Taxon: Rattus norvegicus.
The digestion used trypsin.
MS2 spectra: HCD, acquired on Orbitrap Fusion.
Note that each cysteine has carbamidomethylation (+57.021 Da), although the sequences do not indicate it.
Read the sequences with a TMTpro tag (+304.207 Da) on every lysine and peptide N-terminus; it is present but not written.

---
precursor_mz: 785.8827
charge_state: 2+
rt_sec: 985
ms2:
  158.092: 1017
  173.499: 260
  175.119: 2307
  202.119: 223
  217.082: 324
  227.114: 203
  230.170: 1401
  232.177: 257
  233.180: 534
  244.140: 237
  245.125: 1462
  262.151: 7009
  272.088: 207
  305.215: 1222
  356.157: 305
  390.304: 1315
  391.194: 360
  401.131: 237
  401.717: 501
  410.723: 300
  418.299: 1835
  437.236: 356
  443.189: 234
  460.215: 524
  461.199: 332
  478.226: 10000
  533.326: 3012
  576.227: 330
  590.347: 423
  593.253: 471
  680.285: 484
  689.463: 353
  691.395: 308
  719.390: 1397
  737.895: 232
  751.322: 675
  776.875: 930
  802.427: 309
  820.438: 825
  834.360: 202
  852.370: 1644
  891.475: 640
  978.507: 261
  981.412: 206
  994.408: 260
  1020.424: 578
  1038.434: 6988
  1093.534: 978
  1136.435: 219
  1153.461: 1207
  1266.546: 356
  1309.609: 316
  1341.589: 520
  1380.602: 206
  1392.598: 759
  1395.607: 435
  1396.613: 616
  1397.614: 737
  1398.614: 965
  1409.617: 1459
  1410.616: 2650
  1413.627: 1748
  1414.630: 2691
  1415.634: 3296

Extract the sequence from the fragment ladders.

Converting the precursor at m/z 785.8827 (2+) to neutral mass gives 1569.751 Da.

y ions in order from the C-terminus, measured from water plus a proton (19.018):
y1 175.119: +156.101 = R
y2 262.151: +87.032 = S
y3 391.194: +129.043 = E
y4 478.226: +87.032 = S
y5 593.253: +115.027 = D
y6 680.285: +87.032 = S
y7 751.322: +71.037 = A
y8 852.370: +101.048 = T
y9 981.412: +129.042 = E
y10 1038.434: +57.022 = G
y11 1153.461: +115.027 = D
From the last y ion up to MH+: 417.30 = L/I with the terminal +304.21

The b-ion series, read from the N-terminus, with a start of 1.007 (one proton):
b1 418.299: +417.292 = L/I with the terminal +304.21
b2 533.326: +115.027 = D
b3 590.347: +57.021 = G
b4 719.390: +129.043 = E
b5 820.438: +101.048 = T
b6 891.475: +71.037 = A
b7 978.507: +87.032 = S
b8 1093.534: +115.027 = D
b10 1309.609: +216.075 = a gap that fits D + T, or E + S (order open)
MH+ minus water minus the last b ion: 243.14 = a gap that fits R + S (order open)

Peptide matched to the spectrum: LDGETASDSESR, computed mass 1569.744 Da. The ladders do not distinguish L from I.

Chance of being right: 0.99
Peak labels: y1-NH3 (158.09), y1 (175.12), internal SE (217.08), y2-H2O (244.14), y2-NH3 (245.13), y2 (262.15), whole tag (305.22), a1 (390.30), y3 (391.19), b1 (418.30), y4-H2O (460.22), y4-NH3 (461.20), y4 (478.23), b2 (533.33), y5-NH3 (576.23), b3 (590.35), y5 (593.25), y6 (680.29), a4 (691.40), b4 (719.39), y7 (751.32), precursor-H2O++ (776.88), b5-H2O (802.43), b5 (820.44), y8-H2O (834.36), y8 (852.37), b6 (891.48), b7 (978.51), y9 (981.41), y10-H2O (1020.42), y10 (1038.43), b8 (1093.53), y11-NH3 (1136.44), y11 (1153.46), b10 (1309.61)